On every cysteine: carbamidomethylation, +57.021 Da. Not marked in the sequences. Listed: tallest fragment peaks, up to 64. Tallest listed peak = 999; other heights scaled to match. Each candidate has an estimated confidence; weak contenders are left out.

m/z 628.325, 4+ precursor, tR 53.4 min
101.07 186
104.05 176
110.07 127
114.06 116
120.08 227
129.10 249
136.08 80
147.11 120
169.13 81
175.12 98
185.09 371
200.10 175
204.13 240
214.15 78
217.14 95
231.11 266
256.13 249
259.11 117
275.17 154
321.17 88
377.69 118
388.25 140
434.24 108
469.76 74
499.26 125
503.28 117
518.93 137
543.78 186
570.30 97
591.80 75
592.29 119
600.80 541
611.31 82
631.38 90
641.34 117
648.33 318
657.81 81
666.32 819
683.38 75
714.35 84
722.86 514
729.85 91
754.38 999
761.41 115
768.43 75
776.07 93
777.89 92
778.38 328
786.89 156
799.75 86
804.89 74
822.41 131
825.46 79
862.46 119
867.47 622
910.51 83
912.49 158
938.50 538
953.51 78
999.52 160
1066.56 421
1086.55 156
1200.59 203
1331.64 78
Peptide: (ac)-AAAVRQDLAQLMNSSGSHKDLAGK
Confidence in the match: secure, 99%
PTMs: acetylation on the N-terminus
Intensity explained: 79%
Bonds covered: 19 of 23
From protein: COP9 signalosome complex subunit 4 (COPS4, Q9BT78)
Precursor neutral mass: 2509.271 Da
Peak identities:
y1: 147.11
y2: 204.13
y3: 275.17
y4: 388.25
y5: 503.28
y6: 631.38
y7: 768.43
y9: 912.49
y10: 999.52
y11: 1086.55
y11++: 543.78
y12: 1200.59
y12++: 600.80
y13: 1331.64
y13++: 666.32
y14++: 722.86
y15++: 786.89
y16++: 822.41
y22+++: 776.07
y23+++: 799.75
b1: 114.06
b2: 185.09
b3: 256.13
b7: 754.38
b7++: 377.69
b8: 867.47
b8++: 434.24
b9: 938.50
b9++: 469.76
b10: 1066.56
y1-H2O: 129.10
y12-H2O++: 591.80
y12-NH3++: 592.29
y13-NH3++: 657.81
y14-NH3++: 714.35
y15-H2O++: 777.89
y15-NH3++: 778.38
a9: 910.51
AQ internal: 200.10
VRQD internal: 499.26
imm. Q: 101.07
imm. M: 104.05
imm. H: 110.07

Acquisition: The origin of the sample is Homo sapiens. Sample details: material: right atrium biopsy; clinical group: mitral valve regurgitation; fraction: 4. The sample was digested using trypsin. The mass spectrometer used was Q Exactive, with HCD as the fragmentation method.